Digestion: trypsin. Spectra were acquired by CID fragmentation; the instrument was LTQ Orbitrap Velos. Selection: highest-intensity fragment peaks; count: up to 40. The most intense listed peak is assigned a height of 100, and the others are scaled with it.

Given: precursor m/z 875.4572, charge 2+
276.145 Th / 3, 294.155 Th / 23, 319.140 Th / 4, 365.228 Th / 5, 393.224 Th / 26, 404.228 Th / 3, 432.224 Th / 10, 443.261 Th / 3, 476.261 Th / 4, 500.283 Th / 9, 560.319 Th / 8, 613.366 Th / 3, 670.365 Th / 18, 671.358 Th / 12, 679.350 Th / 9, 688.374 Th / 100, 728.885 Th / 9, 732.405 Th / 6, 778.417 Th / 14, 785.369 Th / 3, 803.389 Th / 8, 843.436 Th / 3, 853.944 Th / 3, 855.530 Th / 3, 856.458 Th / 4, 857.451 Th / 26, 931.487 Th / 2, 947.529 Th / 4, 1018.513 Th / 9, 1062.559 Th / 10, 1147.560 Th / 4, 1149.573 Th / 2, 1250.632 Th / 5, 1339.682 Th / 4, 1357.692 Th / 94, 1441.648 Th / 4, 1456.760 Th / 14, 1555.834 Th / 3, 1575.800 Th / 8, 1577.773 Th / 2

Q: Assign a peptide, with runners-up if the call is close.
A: GHVVPIESKDSTPLDR
Confidence: almost certain, 99%
Runners-up: none in contention

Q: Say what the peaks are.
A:
276.15 b3-18
294.16 b3
365.23 a4
393.22 b4
500.28 y4
679.35 y12(2+)
728.89 y13(2+)
732.41 b7
778.42 y14(2+)
803.39 y7
931.49 y8
947.53 b9
1018.51 y9
1062.56 b10
1147.56 y10
1250.63 b12
1339.68 y12-18
1357.69 y12
1456.76 y13
1555.83 y14
1575.80 b15

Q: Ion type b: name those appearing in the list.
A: b3, b4, b7, b9, b10, b12 and b15.

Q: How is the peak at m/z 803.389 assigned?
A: The peak at m/z 803.389 is assigned to y7, which represents the last 7 residues (DSTPLDR), charge 1+.